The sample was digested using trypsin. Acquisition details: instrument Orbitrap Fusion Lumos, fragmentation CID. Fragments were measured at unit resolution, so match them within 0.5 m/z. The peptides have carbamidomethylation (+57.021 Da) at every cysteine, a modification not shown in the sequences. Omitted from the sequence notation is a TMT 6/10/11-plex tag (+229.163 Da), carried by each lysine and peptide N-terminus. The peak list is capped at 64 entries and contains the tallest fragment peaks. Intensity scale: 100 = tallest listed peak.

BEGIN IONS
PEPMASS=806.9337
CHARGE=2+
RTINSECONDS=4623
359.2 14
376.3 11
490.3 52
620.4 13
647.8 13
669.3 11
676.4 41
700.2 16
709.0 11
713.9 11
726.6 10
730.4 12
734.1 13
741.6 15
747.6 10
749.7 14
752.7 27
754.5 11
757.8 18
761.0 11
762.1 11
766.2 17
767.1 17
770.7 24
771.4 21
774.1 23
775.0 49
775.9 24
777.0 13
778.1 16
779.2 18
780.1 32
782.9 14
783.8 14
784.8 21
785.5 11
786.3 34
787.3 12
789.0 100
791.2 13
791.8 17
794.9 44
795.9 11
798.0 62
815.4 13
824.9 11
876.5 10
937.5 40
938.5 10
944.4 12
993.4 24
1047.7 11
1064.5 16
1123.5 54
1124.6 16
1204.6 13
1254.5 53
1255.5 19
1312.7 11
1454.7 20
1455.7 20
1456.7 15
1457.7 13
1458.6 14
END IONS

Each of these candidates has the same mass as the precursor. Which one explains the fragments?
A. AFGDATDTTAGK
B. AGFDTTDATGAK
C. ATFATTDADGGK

Answer: C, ATFATTDADGGK.

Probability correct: 0.99
Peak assignments:
376.3 y1
490.3 y3
676.4 y5
993.4 y8
1064.5 y9
1312.7 y11
620.4 b4
937.5 b7
1123.5 b9
359.2 y1-17
798.0 precursor-18(2+)
938.5 b7 iso1
1124.6 b9 iso1